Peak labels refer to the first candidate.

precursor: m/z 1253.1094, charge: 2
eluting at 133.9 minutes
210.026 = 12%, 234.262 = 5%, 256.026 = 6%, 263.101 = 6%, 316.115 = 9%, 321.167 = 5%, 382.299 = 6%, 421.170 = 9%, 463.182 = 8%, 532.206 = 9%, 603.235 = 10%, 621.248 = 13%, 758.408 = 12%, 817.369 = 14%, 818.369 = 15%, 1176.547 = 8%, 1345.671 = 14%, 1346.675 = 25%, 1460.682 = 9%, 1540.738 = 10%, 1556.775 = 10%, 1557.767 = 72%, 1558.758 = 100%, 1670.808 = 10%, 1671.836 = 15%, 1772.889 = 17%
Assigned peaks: 1558.758 = y(14) 13C | 1557.767 = y(14) | 818.369 = b(8)-H2O 13C | 1345.671 = y(12) | 817.369 = b(8)-H2O | 621.248 = b(6) | 758.408 = y(6) | 1670.808 = y(15) | 603.235 = b(6)-H2O | 1540.738 = y(14)-NH3 | 1460.682 = y(13) | 532.206 = b(5)-H2O | 421.170 = b(4) | 316.115 = internal DEA | 463.182 = internal AFDE | 263.101 = internal FD
Assignment: SAFDEALTLPN[Deamidated]GITNSDNIENLR
Reliability: 0.80
Other possibilities: SAFDEALTLPNGITN[Deamidated]SDNIENLR (confidence 0.05)
Source protein: Uncharacterized protein (LtaPh_2214500, A0A640KHV4)
Organism: Leishmania tarentolae
Observed mass: 2504.204 Da

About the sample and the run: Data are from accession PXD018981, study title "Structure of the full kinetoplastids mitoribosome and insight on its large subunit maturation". The study's record names Leishmania tarentolae and Trypanosoma cruzi cruzi. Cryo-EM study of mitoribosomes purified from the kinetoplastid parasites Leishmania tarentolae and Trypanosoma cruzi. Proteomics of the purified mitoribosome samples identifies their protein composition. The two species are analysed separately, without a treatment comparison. The protease here was trypsin. The mass spectrometer was Q Exactive.